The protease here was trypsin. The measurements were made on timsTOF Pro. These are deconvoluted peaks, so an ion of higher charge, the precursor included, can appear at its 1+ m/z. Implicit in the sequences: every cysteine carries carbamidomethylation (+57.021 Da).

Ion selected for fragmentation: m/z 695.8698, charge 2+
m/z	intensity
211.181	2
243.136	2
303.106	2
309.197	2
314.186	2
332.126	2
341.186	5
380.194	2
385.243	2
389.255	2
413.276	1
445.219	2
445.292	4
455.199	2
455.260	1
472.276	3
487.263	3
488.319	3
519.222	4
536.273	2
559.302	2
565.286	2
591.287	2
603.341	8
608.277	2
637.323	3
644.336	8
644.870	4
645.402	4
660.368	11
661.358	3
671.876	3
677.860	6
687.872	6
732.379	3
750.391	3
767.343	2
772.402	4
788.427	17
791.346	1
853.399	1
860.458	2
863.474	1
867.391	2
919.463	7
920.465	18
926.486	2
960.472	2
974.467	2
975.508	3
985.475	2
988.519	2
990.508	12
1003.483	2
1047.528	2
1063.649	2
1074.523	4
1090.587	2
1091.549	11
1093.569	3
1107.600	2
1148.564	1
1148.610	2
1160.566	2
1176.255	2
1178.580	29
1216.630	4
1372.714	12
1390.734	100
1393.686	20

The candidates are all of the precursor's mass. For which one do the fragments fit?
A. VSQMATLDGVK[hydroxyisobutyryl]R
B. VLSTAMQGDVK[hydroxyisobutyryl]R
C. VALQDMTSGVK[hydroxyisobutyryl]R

B = VLSTAMQGDVK[hydroxyisobutyryl]R.

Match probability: 0.90
Ion assignments: 389.255 y(2) | 488.319 y(3) | 603.341 y(4) | 660.368 y(5) | 788.427 y(6) | 919.463 y(7) | 990.508 y(8) | 1091.549 y(9) | 1178.580 y(10) | 472.276 b(5) | 1216.630 b(11) | 1074.523 y(9)-17 | 1160.566 y(10)-18 | 637.323 y(11)-18^2+ | 985.475 b(10)-17 | 1390.734 precursor